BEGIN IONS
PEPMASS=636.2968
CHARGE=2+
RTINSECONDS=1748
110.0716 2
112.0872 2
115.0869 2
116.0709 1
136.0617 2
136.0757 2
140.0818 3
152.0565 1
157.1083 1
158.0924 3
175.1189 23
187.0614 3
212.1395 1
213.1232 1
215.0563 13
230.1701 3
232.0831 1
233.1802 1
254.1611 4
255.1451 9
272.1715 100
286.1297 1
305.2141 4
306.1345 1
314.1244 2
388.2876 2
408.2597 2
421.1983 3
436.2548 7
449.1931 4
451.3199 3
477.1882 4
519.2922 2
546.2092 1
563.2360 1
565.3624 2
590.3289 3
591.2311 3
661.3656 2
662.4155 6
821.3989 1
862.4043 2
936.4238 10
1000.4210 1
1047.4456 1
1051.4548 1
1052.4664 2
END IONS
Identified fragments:
y(1) +R: 175.1189
y(2) +P: 272.1715
b(1) +(+304.21)-M: 436.2548
b(6): 1000.4210
y(1)-18: 157.1083
y(1)-17: 158.0924
y(2)-18: 254.1611
y(2)-17: 255.1451
b(2)-64: 519.2922
b(3)-64: 590.3289
b(4)-64: 661.3656
b(5)-64: 821.3989
b(6)-64: 936.4238
a(1): 408.2597
Imm-R-17: 112.0872
tag ion: 305.2141
Match: (+304.21)-MM(+15.99)AAC(+57.02)DPR (prob. 0.40)

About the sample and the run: Sample species: Homo sapiens. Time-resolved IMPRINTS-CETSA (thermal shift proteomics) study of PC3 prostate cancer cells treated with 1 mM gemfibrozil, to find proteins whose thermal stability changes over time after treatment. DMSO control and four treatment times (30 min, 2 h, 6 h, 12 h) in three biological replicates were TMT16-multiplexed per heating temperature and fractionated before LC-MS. PC3 cells treated with gemfibrozil or DMSO, heat-challenged at several temperatures, soluble proteins digested, TMT16 labelled and pooled per temperature, fractionated offline, analysed on a Q Exactive. Conditions of this sample: strain: PC3; fraction: 5. Proteolytic enzyme: trypsin. Acquisition: HCD on Q Exactive.